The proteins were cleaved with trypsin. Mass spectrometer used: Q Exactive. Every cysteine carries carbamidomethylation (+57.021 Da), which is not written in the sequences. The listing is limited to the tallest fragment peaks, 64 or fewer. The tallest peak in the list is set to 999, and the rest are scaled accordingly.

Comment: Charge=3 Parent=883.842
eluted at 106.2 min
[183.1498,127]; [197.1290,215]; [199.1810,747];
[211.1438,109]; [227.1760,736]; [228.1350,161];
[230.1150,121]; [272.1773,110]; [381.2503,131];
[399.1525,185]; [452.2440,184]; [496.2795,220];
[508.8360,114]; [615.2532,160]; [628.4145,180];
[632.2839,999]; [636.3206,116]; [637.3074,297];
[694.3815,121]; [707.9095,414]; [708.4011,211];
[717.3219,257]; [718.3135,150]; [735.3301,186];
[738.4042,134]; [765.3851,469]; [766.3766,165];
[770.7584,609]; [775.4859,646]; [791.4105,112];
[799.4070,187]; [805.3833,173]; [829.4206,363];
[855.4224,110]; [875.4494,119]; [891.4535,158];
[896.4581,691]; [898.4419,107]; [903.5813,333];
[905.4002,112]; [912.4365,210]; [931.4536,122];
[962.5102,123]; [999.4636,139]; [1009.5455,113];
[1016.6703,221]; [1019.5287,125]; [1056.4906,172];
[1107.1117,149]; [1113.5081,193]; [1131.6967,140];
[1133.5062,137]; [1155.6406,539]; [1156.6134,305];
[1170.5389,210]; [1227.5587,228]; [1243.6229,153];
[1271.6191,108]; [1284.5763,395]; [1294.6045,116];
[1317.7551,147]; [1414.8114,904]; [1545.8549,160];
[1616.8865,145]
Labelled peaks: 628.4145 is y5, 775.4859 is y6 +F, 903.5813 is y7 +K, 1016.6703 is y8 +L, 508.8360 is y8++, 1131.6967 is y9 +D, 1317.7551 is y11 +GE, 1414.8114 is y12 +P, 707.9095 is y12++, 1545.8549 is y13 +M, 1616.8865 is y14 +A, 1107.1117 is y19++, 1155.6406 is y20++ +P, 770.7584 is y20+++, 227.1760 is b2 +II, 199.1810 is a2, 399.1525 is int PGED, 694.3815 is int PPEKEL
Matches:
  IILPPEKELAMPGEDLKFNLILR (confidence 0.99)
Modifications: none
Molecular formula: C123H205N29O33S
Monoisotopic mass: 2648.4975 Da
Explained intensity: 41%
Cleavages seen: 12 of 22
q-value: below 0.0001
Measured neutral mass: 2648.504 Da
Residues whose order the peaks leave open: P5-L9, G13-E14, N19-R23